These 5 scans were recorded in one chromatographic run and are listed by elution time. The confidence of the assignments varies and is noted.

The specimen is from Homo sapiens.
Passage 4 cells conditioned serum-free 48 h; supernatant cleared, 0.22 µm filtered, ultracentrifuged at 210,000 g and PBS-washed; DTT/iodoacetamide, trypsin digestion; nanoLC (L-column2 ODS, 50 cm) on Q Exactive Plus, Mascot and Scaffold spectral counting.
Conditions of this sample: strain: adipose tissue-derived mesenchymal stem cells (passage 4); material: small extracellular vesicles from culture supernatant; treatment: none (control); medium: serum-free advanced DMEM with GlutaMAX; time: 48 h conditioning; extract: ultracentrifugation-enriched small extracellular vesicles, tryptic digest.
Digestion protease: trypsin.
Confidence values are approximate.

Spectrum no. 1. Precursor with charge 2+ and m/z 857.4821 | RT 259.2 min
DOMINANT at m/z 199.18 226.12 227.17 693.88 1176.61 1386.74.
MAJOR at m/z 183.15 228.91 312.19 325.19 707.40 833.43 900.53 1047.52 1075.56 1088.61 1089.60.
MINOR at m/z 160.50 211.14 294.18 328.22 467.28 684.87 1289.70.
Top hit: LLTPITT[+27.9949]LTSEQIQK - 35%
Explained peaks: 183.15 is int(PI-CO); 199.18 is a2; 211.14 is int(PI); 227.17 is b2; 294.18 is int(LTP-H2O); 312.19 is int(LTP); 328.22 is b3; 684.87 is y12-H2O++; 693.88 is y12++; 833.43 is y7; 1075.56 is y9; 1176.61 is y10; 1289.70 is y11; 1386.74 is y12

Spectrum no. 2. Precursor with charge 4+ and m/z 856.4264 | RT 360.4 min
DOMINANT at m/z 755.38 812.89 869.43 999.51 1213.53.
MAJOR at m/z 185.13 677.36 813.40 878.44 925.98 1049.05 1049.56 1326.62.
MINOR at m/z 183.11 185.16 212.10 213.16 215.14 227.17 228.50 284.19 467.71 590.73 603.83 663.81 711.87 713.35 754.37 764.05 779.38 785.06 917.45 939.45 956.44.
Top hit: YPPPAVESDAADIVFLIDSSEGVRPD[-18.0106]GFAHIR - 30%
Explained peaks: 185.16 is int(IV-CO); 213.16 is int(IV); 227.17 is int(LI); 603.83 is y11++; 711.87 is y13++; 754.37 is b7; 755.38 is y14++; 812.89 is y15++; 869.43 is y16++; 925.98 is y17++; 956.44 is b9; 999.51 is y18++; 1049.05 is y19++; 1213.53 is b12; 1326.62 is b13

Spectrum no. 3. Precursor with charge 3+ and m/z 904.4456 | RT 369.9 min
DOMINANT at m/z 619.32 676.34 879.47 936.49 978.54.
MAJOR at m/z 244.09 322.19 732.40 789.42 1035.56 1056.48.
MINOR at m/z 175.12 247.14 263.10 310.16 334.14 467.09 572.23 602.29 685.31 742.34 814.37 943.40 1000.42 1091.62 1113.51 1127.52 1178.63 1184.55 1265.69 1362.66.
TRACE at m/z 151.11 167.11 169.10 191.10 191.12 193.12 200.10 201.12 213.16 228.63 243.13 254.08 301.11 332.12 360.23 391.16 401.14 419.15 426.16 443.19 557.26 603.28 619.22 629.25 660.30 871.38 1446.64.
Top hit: GADQAELE[+57.0215]EIAFDSSLVFIPAEFR - 30%; else GADQAE[+57.0215]LEEIAFDSSLVFIPAEFR - 25%; else GADQAELEE[+57.0215]IAFDSSLVFIPAEFR - 15%
Same sequence; the site is what is uncertain.
Explained peaks (top candidate): 169.10 is int(PA); 175.12 is y1; 200.10 is int(QA); 201.12 is int(SL); 213.16 is int(LV); 243.13 is int(EL); 244.09 is b3; 247.14 is int(VF); 263.10 is int(FD); 310.16 is y5++; 322.19 is y2; 334.14 is int(AFD); 360.23 is int(LVF); 426.16 is b5-NH3; 443.19 is b5; 572.23 is b6; 602.29 is y5-NH3; 619.32 is y5; 685.31 is b7; 732.40 is y6; 871.38 is b8; 879.47 is y7; 978.54 is y8; 1000.42 is b9; 1091.62 is y9; 1113.51 is b10; 1184.55 is b11; 1265.69 is y11; 1446.64 is b13

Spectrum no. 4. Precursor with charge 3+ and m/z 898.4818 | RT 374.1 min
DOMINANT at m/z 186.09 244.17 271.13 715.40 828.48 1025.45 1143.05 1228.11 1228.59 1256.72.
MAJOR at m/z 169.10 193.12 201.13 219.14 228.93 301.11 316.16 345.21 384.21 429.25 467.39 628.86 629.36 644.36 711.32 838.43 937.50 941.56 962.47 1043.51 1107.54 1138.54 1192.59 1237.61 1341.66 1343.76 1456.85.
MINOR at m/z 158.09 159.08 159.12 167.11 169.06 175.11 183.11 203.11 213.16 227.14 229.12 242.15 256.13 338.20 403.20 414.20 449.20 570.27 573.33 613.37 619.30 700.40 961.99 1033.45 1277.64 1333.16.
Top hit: NADPAELE[+57.0215]QIVLSPAFILAAESLPK - 65%; else NADPAE[+57.0215]LEQIVLSPAFILAAESLPK - 10%
Same sequence; the site is what is uncertain.
Explained peaks (top candidate): 158.09 is a2; 169.06 is b2-NH3; 169.10 is int(PA); 186.09 is b2; 213.16 is int(IV); 242.15 is int(QI); 244.17 is y2; 256.13 is int(SPA); 301.11 is b3; 316.16 is int(PAF); 403.20 is int(SPAF); 429.25 is int(PAFI); 573.33 is y5; 613.37 is int(PAFILA); 628.86 is y12++; 629.36 is y12++ M+1; 644.36 is y6; 711.32 is b7; 715.40 is y7; 828.48 is y8; 941.56 is y9; 1025.45 is b9; 1138.54 is b10; 1237.61 is b11; 1256.72 is y12; 1343.76 is y13; 1456.85 is y14

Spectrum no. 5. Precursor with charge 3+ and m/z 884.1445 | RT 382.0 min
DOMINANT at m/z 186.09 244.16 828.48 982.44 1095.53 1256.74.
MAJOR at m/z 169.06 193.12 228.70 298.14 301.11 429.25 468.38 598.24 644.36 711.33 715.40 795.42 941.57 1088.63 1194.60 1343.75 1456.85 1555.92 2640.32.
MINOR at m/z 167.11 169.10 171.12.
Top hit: NADPAELE[+14.0157]QIVLSPAFILAAESLPK - 85%
Mods: methylation on E8
Taxon: Homo sapiens
Residues the ladder does not order: N1-A2, P4-E6, E8-Q9, P14-A15, A20-L23, P24-K25
Explained peaks: 169.06 is b2-NH3; 169.10 is int(PA); 186.09 is b2; 244.16 is y2; 301.11 is b3; 429.25 is int(PAFI); 598.24 is b6; 644.36 is y6; 711.33 is b7; 715.40 is y7; 828.48 is y8; 941.57 is y9; 982.44 is b9; 1088.63 is y10; 1095.53 is b10; 1194.60 is b11; 1256.74 is y12; 1343.75 is y13; 1456.85 is y14; 1555.92 is y15